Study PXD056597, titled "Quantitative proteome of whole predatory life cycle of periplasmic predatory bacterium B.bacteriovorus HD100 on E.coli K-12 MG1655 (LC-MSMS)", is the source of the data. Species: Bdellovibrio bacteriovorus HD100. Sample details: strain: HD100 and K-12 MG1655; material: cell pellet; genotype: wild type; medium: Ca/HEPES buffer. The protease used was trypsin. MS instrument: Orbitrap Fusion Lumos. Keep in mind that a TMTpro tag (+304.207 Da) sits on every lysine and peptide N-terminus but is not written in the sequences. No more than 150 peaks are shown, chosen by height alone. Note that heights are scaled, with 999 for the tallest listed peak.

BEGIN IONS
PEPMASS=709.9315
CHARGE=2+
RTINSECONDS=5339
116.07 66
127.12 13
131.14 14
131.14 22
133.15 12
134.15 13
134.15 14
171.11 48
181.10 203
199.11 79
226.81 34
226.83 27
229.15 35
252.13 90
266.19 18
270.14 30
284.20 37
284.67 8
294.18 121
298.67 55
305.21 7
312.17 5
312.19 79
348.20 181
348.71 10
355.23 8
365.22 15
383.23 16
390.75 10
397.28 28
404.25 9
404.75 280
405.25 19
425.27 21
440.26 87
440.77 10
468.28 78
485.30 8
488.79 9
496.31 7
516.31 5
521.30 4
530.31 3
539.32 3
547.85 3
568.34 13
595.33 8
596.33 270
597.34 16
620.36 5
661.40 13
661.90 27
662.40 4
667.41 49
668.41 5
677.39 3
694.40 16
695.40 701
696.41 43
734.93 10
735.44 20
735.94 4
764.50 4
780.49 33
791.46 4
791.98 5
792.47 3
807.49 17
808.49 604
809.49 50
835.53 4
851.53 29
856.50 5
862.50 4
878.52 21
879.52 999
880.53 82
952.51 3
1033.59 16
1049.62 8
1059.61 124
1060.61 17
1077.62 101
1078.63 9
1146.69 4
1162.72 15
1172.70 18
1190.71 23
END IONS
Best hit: YQVLAPTLIP [0.99]
Modifications: only the fixed ones | Chemical formula: C62[13C]7H112N12[15N]2O17 | Calculated monoisotopic mass: 1417.8505 Da | Share of listed intensity explained: 80% | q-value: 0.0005 | Protein: Uncharacterized protein (Bd0523, Q6MQE7) | Taxon: Bdellovibrio bacteriovorus | Measured neutral mass: 1417.848 Da
Fragment ions:
m/z 116.07: y1
m/z 127.12: tag reporter
m/z 131.14: tag reporter
m/z 131.14: tag reporter
m/z 133.15: tag reporter
m/z 134.15: tag reporter
m/z 134.15: tag reporter
m/z 171.11: internal PT-CO
m/z 181.10: internal PT-H2O
m/z 199.11: internal PT
m/z 229.15: y2
m/z 252.13: internal APT-H2O
m/z 270.14: internal APT
m/z 284.20: internal VLA
m/z 294.18: internal PTL-H2O
m/z 305.21: intact tag
m/z 312.19: internal PTL
m/z 383.23: internal LAPT
m/z 425.27: y4-H2O
m/z 468.28: b1
m/z 568.34: a2
m/z 596.33: b2
m/z 597.34: b2 isotope
m/z 667.41: a3
m/z 668.41: a3 isotope
m/z 677.39: b3-H2O
m/z 695.40: b3
m/z 696.41: b3 isotope
m/z 780.49: a4
m/z 791.46: b4-NH3
m/z 808.49: b4
m/z 809.49: b4 isotope
m/z 851.53: a5
m/z 862.50: b5-NH3
m/z 879.52: b5
m/z 880.53: b5 isotope
m/z 1049.62: a7
m/z 1059.61: b7-H2O
m/z 1060.61: b7-H2O isotope
m/z 1077.62: b7
m/z 1078.63: b7 isotope
m/z 1162.72: a8
m/z 1172.70: b8-H2O
m/z 1190.71: b8